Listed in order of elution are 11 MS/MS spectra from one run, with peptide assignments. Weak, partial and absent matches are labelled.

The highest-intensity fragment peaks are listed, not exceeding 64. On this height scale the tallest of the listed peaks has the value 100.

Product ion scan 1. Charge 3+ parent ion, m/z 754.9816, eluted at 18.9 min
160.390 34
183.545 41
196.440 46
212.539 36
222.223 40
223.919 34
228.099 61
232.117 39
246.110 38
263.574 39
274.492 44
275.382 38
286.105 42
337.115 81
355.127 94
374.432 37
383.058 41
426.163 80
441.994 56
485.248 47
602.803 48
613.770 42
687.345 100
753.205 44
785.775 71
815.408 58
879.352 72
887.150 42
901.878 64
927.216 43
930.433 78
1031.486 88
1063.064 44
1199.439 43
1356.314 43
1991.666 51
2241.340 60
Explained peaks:
485.25: y(4)
687.35: y(6)
815.41: y(7)
930.43: y(8)
1031.49: y(9)
901.88: y(16)^2+
286.11: b(3)-NH3
879.35: b(9)-H2O
228.10: int. SSA-H2O
246.11: int. SSA
Peptide call: QSSSAYDTGSTM[Oxidation]TDQTTSNHK [strong]

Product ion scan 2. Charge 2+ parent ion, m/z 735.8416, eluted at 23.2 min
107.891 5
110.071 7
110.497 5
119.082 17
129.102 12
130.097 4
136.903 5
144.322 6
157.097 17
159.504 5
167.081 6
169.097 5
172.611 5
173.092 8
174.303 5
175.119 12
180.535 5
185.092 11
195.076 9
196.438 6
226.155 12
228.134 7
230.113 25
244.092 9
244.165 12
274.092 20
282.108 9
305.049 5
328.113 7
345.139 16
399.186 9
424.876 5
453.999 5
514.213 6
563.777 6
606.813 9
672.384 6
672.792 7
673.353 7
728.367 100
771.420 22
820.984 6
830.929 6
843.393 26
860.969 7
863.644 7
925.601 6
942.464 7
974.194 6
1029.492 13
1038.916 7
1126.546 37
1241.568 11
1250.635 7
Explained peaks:
175.12: y(1)
728.37: y(6)
843.39: y(7)
942.46: y(8)
1029.49: y(9)
1126.55: y(10)
563.78: y(10)^2+
1241.57: y(11)
230.11: b(2)
345.14: b(3)
328.11: b(3)-NH3
157.10: int. PS-CO
167.08: int. PS-H2O
185.09: int. PS
244.09: int. QD
399.19: int. DPSV
Peptide call: TQDPSVDPQAQER [very strong]

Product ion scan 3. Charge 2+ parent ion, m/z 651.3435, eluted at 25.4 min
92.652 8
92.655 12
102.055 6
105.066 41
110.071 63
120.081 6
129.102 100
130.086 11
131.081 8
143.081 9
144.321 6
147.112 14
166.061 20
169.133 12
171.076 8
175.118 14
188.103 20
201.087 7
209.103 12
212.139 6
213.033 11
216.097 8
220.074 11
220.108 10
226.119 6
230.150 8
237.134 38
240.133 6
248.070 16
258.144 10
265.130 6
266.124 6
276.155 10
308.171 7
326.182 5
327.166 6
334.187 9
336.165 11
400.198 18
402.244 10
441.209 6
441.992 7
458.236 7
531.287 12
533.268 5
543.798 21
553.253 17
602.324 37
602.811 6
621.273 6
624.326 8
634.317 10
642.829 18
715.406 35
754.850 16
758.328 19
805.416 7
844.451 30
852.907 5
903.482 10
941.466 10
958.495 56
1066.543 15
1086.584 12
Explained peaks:
175.12: y(1)
402.24: y(3)
531.29: y(4)
602.32: y(5)
715.41: y(6)
844.45: y(7)
958.50: y(8)
1086.58: y(9)
543.80: y(9)^2+
216.10: b(2)
458.24: b(4)
941.47: y(8)-NH3
326.18: b(3)-H2O
327.17: b(3)-NH3
441.21: b(4)-NH3
188.10: a(2)
642.83: parent-NH3^2+
102.06: imm E
Peptide call: NTKNEIAELNR [very strong]

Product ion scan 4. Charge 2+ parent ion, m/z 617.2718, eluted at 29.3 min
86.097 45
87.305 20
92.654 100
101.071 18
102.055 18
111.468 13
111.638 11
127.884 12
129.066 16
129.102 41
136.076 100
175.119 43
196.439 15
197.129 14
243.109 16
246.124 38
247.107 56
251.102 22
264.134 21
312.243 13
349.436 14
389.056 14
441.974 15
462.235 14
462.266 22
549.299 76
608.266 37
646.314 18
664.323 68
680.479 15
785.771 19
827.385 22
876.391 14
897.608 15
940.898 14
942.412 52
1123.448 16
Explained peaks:
175.12: y(1)
462.27: y(4)
549.30: y(5)
664.32: y(6)
827.39: y(7)
942.41: y(8)
646.31: y(6)-H2O
101.07: a(1)
264.13: a(2)
608.27: parent-H2O^2+
136.08: imm Y
Peptide call: QYDYDSSTVR [very strong]

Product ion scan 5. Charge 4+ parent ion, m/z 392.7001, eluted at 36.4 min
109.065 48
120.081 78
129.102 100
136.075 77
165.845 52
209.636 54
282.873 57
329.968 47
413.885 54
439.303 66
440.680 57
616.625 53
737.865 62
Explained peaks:
129.10: b(2)^2+
120.08: imm F
Peptide call: KKEFEATIEGMER [weak]

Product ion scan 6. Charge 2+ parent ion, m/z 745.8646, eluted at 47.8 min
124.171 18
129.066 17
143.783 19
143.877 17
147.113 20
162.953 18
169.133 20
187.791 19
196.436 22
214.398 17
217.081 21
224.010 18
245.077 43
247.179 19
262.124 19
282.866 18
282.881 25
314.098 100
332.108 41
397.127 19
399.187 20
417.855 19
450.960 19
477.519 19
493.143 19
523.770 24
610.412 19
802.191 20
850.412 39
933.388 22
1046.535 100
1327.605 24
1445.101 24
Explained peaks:
147.11: y(1)
850.41: y(8)
1046.54: y(10)
523.77: y(10)^2+
245.08: b(2)
332.11: b(3)
314.10: b(3)-H2O
217.08: a(2)
Peptide call: DESIPVSEEGTVTK [strong]

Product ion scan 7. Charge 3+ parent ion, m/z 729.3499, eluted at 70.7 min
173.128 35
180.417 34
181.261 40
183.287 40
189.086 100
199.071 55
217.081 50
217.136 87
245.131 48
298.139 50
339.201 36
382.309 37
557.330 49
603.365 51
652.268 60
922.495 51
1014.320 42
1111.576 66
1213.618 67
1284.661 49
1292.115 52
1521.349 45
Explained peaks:
922.50: y(8)
1213.62: y(10)
1284.66: y(11)
217.08: b(2)
199.07: b(2)-H2O
298.14: b(3)-H2O
189.09: a(2)
Peptide call: DTVENSQQAYQDAFNISKK [weak]

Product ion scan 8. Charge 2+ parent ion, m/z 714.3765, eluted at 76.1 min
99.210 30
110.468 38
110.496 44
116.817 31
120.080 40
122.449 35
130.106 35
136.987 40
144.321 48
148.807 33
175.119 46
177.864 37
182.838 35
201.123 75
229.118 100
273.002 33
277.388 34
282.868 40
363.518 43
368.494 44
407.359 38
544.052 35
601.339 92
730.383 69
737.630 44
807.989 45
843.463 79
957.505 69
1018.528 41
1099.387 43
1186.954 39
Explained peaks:
175.12: y(1)
601.34: y(5)
730.38: y(6)
843.46: y(7)
957.51: y(8)
229.12: b(2)
201.12: a(2)
Peptide call: VEELNLEGLQQR [very strong]

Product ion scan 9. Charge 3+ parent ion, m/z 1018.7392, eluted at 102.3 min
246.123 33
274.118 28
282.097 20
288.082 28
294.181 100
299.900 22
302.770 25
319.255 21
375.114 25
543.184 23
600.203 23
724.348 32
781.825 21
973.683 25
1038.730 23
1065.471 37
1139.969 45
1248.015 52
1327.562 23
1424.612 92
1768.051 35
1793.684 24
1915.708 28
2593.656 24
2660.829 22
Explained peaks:
294.18: y(2)
724.35: y(6)
1065.47: y(9)
1327.56: y(11)
1424.61: y(12)
1139.97: y(21)^2+
288.08: b(3)
375.11: b(4)
543.18: b(5)-H2O
600.20: b(6)-H2O
246.12: int. SW-CO
274.12: int. SW
Peptide call: DGDSWGSAANDGSGDTHPDFPEDSDIDFK [strong]

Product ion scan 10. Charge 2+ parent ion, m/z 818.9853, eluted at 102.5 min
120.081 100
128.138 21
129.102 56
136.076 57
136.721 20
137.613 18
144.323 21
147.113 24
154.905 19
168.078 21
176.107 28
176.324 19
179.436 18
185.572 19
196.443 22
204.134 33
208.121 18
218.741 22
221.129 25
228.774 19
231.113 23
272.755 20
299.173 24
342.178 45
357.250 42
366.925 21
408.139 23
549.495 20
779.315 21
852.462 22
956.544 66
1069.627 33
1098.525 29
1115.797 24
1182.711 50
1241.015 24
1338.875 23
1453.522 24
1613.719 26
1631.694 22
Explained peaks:
147.11: y(1)
357.25: y(3)
956.54: y(9)
1069.63: y(10)
1182.71: y(11)
342.18: b(4)
129.10: a(2)
299.17: int. QGI
Peptide call: GVQGIIIVNSEGIPIK [strong]

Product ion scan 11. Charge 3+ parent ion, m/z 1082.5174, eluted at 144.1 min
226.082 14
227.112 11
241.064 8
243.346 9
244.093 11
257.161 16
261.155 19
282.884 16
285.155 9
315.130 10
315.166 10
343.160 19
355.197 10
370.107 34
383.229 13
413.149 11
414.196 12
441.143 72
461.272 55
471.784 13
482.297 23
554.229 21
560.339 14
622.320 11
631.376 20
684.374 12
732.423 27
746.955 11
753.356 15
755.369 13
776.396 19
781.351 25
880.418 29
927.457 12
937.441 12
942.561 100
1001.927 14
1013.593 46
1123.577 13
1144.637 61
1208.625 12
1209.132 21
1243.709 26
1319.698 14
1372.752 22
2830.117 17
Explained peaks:
261.16: y(2)
461.27: y(4)
560.34: y(5)
631.38: y(6)
732.42: y(7)
942.56: y(9)
471.78: y(9)^2+
1013.59: y(10)
1144.64: y(11)
1243.71: y(12)
1372.75: y(13)
285.16: b(4)
414.20: b(5)
781.35: b(8)
880.42: b(9)
937.44: b(10)
257.16: a(4)
753.36: a(8)
226.08: int. NE-H2O
244.09: int. NE
315.13: int. ANE
315.17: int. TVN
343.16: int. NEV
383.23: int. APIT
482.30: int. PITAV
Peptide call: AGGVEFGYVGFGGGMGGGMANEVMAPITAVTVNK [strong]

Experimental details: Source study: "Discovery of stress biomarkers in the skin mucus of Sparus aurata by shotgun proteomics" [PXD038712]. The specimen is from Sparus aurata. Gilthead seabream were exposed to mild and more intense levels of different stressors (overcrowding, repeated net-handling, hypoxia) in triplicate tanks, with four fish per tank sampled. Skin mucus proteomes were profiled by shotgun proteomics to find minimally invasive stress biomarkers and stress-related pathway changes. The sample: material: skin mucus; treatment: hypoxia. Proteolysis was carried out with trypsin. Spectra from Q Exactive.